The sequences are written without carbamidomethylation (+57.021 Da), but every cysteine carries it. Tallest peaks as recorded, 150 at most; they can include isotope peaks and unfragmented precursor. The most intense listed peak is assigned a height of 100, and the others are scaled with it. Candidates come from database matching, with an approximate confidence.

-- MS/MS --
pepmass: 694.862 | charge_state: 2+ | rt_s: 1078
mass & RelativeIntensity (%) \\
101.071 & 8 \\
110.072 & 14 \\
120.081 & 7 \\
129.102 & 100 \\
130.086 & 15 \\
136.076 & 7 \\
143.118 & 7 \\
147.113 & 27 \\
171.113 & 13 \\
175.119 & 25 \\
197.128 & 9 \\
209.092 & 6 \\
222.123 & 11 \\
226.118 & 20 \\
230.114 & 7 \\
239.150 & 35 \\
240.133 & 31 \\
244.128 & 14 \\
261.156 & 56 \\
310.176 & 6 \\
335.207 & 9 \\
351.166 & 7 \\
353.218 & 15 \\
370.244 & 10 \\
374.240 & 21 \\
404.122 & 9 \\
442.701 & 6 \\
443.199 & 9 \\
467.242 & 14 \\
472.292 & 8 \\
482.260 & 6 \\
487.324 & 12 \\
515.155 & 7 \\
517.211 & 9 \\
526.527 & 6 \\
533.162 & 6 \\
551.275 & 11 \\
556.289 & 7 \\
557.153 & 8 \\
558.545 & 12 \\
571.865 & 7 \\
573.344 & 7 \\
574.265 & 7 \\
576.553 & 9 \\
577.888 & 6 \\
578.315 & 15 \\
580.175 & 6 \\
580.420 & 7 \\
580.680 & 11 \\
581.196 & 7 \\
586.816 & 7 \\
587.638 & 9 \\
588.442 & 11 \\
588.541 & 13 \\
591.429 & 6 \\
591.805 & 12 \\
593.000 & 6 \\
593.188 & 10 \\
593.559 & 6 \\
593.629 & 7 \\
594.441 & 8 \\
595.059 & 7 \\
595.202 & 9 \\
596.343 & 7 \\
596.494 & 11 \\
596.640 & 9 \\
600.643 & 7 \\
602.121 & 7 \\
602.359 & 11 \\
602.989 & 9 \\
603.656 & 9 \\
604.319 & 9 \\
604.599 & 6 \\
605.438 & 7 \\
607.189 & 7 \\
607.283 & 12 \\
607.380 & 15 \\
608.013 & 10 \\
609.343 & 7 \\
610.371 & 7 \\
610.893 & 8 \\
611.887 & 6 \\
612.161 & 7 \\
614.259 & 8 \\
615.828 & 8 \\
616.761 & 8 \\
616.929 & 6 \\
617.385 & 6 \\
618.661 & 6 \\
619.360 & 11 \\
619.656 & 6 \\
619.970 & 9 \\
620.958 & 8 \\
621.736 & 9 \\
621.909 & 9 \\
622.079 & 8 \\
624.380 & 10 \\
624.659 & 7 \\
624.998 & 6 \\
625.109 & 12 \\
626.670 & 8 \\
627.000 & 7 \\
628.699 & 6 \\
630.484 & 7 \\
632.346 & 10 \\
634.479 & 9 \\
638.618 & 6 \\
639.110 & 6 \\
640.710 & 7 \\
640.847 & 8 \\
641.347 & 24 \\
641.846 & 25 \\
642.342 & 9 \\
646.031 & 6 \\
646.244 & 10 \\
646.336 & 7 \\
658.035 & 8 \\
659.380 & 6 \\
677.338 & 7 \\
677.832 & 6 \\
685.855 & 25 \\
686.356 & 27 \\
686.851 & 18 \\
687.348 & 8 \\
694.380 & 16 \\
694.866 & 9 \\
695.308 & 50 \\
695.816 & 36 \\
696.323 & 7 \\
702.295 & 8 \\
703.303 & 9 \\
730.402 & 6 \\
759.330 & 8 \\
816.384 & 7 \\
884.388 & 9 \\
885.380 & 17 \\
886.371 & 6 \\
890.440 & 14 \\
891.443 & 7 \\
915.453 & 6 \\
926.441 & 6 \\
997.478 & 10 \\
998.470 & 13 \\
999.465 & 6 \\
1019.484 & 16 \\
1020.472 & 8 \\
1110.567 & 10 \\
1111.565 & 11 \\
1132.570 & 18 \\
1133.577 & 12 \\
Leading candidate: QKLECQDIINK (99%)
Calculated mass: 1387.7129 Da; Share of listed intensity explained: 35%; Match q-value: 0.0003; Taxon: Homo sapiens; Precursor neutral mass: 1387.709 Da
Labelled peaks: a1 = 101.07, y1-H2O = 129.10, y1-NH3 = 130.09, y1 = 147.11, b2-H2O = 239.15, b2-NH3 = 240.13, y2-NH3 = 244.13, y2 = 261.16, b3-NH3 = 353.22, b3 = 370.24, y3 = 374.24, int. CQD = 404.12, b7-H2O 2+ = 442.70, b4-NH3 = 482.26, y4 = 487.32, int. CQDI = 517.21, precursor-H2O 2+ = 685.86, precursor-NH3 2+ = 686.36, precursor 2+ = 694.87, y6 = 730.40, b7-H2O = 884.39, b7-NH3 = 885.38, y7 = 890.44, y7 isotope = 891.44, b8-H2O = 997.48, b8-NH3 = 998.47, b8-NH3 isotope = 999.47, y8 = 1019.48, b9-H2O = 1110.57, b9-H2O isotope = 1111.57, y9 = 1132.57, y9 isotope = 1133.58

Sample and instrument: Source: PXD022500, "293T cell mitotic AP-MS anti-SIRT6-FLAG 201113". Sample from Homo sapiens. Experimental condition: strain: HEK293T; material: cells; treatment: paclitaxel (mitotic arrest); time: mitosis; medium: DMEM with 10% fetal bovine serum; extract: anti-FLAG immunoprecipitation, in-gel digest. Protease used: trypsin. Mass spectrometer Q Exactive HF, fragmentation HCD.